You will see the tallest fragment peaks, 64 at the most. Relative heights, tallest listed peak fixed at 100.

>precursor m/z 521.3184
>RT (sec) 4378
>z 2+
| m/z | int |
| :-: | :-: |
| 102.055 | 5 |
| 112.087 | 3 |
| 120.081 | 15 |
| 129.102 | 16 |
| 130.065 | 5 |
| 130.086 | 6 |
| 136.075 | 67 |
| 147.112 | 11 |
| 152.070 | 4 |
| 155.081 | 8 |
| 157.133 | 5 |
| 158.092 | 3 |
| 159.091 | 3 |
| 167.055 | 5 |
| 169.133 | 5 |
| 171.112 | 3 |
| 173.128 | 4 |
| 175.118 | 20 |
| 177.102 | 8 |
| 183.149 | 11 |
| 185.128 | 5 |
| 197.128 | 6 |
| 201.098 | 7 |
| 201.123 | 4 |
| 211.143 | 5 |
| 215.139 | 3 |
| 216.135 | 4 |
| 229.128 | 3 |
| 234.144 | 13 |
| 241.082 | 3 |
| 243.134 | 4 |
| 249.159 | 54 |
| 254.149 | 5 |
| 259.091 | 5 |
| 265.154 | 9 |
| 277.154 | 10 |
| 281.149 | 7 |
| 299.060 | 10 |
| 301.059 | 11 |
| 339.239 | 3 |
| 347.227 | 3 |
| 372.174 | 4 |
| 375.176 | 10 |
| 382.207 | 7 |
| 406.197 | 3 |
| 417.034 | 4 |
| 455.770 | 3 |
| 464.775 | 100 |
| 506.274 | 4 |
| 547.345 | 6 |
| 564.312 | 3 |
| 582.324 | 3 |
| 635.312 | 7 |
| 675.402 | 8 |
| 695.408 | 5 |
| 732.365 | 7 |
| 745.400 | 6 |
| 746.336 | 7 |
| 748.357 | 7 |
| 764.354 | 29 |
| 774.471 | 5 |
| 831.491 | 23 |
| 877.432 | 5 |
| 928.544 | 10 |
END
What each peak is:
464.775  y9^2
831.491  y8
129.102  y1-H2O
234.144  y2
183.149  a2
147.112  y1
928.544  y9
675.402  y6
382.207  PGVQ internal
130.086  y1-NH3
547.345  y5
211.143  b2
254.149  PGV internal
695.408  b7
774.471  y7
216.135  y2-H2O
347.227  y3
564.312  b6-H2O
582.324  b6
455.770  y9-H2O^2
Proposed peptides:
#1 LPGVQSLISK - 0.99
Modified residues: none; Molecular formula: C47H84N12O14; Monoisotopic mass: 1040.6230 Da; Mass error: -0.7 ppm; Bonds covered: 9 of 9; Measured neutral mass: 1040.622 Da; Order not shown by the fragments: none

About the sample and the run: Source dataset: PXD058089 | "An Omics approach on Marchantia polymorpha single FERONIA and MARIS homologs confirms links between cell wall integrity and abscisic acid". The sample comes from Marchantia polymorpha. The digest was prepared with trypsin. Measured on Q Exactive Plus (HCD).